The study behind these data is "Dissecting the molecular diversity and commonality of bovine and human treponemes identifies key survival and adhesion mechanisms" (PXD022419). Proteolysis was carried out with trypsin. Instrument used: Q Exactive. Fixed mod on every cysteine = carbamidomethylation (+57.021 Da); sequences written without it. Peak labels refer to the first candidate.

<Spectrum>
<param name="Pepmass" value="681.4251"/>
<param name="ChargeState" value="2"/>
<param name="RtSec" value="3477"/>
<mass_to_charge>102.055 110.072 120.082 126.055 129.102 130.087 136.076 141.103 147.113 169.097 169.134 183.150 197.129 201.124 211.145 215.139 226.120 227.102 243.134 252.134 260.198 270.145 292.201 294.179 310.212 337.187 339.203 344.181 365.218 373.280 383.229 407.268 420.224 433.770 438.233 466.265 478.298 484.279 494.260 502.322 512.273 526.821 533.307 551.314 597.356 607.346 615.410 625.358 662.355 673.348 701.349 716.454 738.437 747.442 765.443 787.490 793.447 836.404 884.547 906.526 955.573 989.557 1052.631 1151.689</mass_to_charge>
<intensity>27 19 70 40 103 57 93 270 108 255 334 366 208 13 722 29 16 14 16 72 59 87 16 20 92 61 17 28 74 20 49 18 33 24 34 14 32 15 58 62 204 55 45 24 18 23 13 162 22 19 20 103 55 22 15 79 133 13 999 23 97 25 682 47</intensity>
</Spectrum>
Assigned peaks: 147.113: y1 +K, 260.198: y2 +L, 373.280: y3 +I, 502.322: y4 +E, 615.410: y5 +L, 716.454: y6 +T, 787.490: y7 +A, 884.547: y8 +P, 955.573: y9 +A, 1052.631: y10 +P, 526.821: y10++, 1151.689: y11 +V, 211.145: b2 +IP, 310.212: b3 +V, 407.268: b4 +P, 478.298: b5 +A, 747.442: b8 +PAT, 989.557: b10 +LE, 129.102: y1-H2O, 130.087: y1-NH3, 433.770: y8-H2O++, 292.201: b3-H2O, 183.150: a2, 141.103: internal PA-CO, 169.097: internal PA, 169.134: internal PV-CO, 197.129: internal PV, 215.139: internal TL, 243.134: internal LE, 252.134: internal PAT-H2O, 270.145: internal PAT, 294.179: internal PVP, 337.187: internal PAPA, 344.181: internal TLE, 365.218: internal PVPA, 383.229: internal PATL, 438.233: internal PAPAT, 512.273: internal PATLE, 533.307: internal PVPAPA, 551.314: internal PAPATL, 625.358: internal PATLEI, 102.055: Imm-E
First choice: IPVPAPATLEILK (0.99)
Modified residues: none | Theoretical neutral mass: 1360.8330 Da | Precursor mass error: +2.0 ppm | Share of listed intensity explained: 89% | Cleavages seen: 11 of 12 | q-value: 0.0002 | Neutral mass: 1360.836 Da